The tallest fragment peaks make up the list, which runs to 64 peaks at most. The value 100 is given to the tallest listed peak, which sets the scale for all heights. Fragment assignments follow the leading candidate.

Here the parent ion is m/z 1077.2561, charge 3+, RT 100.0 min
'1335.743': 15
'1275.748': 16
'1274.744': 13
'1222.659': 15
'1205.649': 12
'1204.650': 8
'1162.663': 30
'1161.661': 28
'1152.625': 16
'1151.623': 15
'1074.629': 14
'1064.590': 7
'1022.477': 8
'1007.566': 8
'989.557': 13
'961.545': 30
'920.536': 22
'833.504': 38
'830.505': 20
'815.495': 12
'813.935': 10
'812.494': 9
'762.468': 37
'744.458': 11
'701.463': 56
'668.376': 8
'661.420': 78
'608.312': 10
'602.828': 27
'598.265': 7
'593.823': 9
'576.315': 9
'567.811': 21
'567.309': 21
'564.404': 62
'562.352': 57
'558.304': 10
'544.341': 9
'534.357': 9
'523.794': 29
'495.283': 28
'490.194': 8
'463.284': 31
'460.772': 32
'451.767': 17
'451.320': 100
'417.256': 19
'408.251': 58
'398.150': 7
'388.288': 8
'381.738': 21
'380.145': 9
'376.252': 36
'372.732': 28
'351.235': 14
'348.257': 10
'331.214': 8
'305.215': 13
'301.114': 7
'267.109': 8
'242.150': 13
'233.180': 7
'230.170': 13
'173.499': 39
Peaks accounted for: y1 +K[TMTpro] 451.320, y2 +L 564.404, y3 +H 701.463, y3 2+ 351.235, y4 +E 830.505, y5 +M 961.545, y6 +L 1074.629, y7 +S 1161.661, y8 +I 1274.744, b1 +[TMTpro]-A 376.252, b2 +S 463.284, b3 +V 562.352, b4 +V 661.420, b5 +T 762.468, b6 +A 833.504, b7 +S 920.536, b8 +S 1007.566, b9 +G 1064.590, b10 +S 1151.623, b11 +A 1222.659, b12 +L 1335.743, y4-H2O 812.494, b3-H2O 544.341, b5-H2O 744.458, b6-H2O 815.495, b8-H2O 989.557, b11-H2O 1204.650, a1 348.257, a3 534.357, internal-LQ 242.150, internal-EH 267.109, internal-YDT 380.145, internal-MEH 398.150, tag ion 305.215, b10 isotope 1152.625, y7 isotope 1162.663, b11-H2O isotope 1205.649, y8 isotope 1275.748
Call: [TMTpro]-ASVVTASSGSALQYDTLISLMEHLK[TMTpro]
How sure: 0.99
Mods: a TMTpro tag on the N-terminus and a TMTpro tag on K25
Precursor error: -3.0 ppm
Share of listed intensity explained: 66%
Cleavages seen: 20 of 24
Organism: Rattus norvegicus
Order taken from the database: Q13-L17

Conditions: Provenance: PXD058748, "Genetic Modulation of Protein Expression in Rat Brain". Sample origin: Rattus norvegicus. Sample details: material: whole brain. Digest: trypsin. The instrument was Orbitrap Fusion, and the fragmentation method was HCD.